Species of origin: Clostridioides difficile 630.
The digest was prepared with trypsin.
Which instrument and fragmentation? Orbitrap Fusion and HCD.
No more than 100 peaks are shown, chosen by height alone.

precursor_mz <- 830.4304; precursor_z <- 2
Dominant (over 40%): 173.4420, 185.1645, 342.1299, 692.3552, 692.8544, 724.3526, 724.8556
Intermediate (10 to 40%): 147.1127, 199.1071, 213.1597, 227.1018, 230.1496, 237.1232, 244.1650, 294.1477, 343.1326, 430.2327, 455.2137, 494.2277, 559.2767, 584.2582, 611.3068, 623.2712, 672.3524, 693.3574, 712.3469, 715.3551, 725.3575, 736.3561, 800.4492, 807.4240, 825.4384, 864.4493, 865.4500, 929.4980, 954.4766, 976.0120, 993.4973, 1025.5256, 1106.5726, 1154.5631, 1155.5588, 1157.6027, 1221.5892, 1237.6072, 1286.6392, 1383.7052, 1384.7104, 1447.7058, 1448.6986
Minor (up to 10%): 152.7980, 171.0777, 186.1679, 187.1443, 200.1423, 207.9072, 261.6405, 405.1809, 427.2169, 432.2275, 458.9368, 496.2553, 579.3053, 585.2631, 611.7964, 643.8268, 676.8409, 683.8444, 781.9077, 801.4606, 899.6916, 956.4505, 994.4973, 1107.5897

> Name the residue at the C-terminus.
The residue is lysine (K).

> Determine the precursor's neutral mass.
(m/z − 1.00728) × 2 = 1658.846 Da.

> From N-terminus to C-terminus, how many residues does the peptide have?
The peptide has 14 residues.

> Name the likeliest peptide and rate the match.
LVPEDLEKIEAEM[Oxidation]K
Estimated probability: 0.99

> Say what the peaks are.
y1 = 147.1127, a2 = 185.1645, a2 iso1 = 186.1679, b2 = 213.1597, y2-CH4SO = 230.1496, y2 = 294.1477, int PED = 342.1299, int PED iso1 = 343.1326, y3-H2O = 405.1809, y4-CH4SO = 430.2327, int PEDL = 455.2137, y4 = 494.2277, y10-CH4SO²⁺ = 579.3053, int PEDLE = 584.2582, int PEDLE iso1 = 585.2631, y10²⁺ = 611.3068, y5 = 623.2712, y6-CH4SO = 672.3524, y12-CH4SO²⁺ = 692.3552, y12-CH4SO²⁺ iso1 = 692.8544, y12-CH4SO²⁺ iso2 = 693.3574, int PEDLEK = 712.3469, y12-H2O²⁺ = 715.3551, y12²⁺ = 724.3526, y12²⁺ iso1 = 724.8556, y12²⁺ iso2 = 725.3575, y6 = 736.3561, y7-CH4SO = 800.4492, y7 = 864.4493, y7 iso1 = 865.4500, y8-CH4SO = 929.4980, y8 = 993.4973, y8 iso1 = 994.4973, y9 = 1106.5726, y10-CH4SO = 1157.6027, y11-CH4SO = 1286.6392, y12-CH4SO = 1383.7052, y12-CH4SO iso1 = 1384.7104, y12 = 1447.7058, y12 iso1 = 1448.6986

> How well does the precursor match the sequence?
The computed m/z is 830.4291; the error is therefore +1.5 ppm.

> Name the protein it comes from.
Threonine--tRNA ligase (thrS, Q189B8), residues 112 to 125.